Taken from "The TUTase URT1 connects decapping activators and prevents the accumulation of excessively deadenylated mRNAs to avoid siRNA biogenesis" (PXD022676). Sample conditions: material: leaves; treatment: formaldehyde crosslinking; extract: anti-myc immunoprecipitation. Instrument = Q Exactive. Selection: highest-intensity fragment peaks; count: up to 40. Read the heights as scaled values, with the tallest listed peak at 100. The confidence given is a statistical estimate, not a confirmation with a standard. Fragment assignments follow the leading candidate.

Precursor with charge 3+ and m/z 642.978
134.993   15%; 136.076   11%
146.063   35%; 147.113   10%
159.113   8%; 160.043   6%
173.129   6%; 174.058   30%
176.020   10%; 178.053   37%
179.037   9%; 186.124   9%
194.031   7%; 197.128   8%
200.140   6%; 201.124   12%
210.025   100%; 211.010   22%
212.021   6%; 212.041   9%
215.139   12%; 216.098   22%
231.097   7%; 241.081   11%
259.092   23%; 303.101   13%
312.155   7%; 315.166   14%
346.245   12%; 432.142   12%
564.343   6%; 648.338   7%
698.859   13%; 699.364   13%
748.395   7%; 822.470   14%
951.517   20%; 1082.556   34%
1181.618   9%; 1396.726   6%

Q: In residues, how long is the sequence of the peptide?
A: Length: 16 residues.

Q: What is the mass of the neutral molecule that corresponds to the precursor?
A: In daltons, 1925.912, from (m/z − 1.00728) × 3.

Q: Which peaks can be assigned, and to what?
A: immonium Y 136.076; a1 146.063; y1 147.113; b1 174.058; b2 303.101; int(VTN) 315.166; y3 346.245; b3 432.142; y11++ 648.338; y12++ 698.859; y12++ iso1 699.364; y13++ 748.395; y7 822.470; y8 951.517; y9 1082.556; y10 1181.618; y12 1396.726

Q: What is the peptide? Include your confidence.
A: [Acetyl]-MEEVTNVMEYEAIAKK
Confidence: 99%
Alternative assignments: none

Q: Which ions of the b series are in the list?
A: b1, b2 and b3.

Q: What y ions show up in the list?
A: y1, y3, y7, y8, y9, y10, y11, y12 and y13.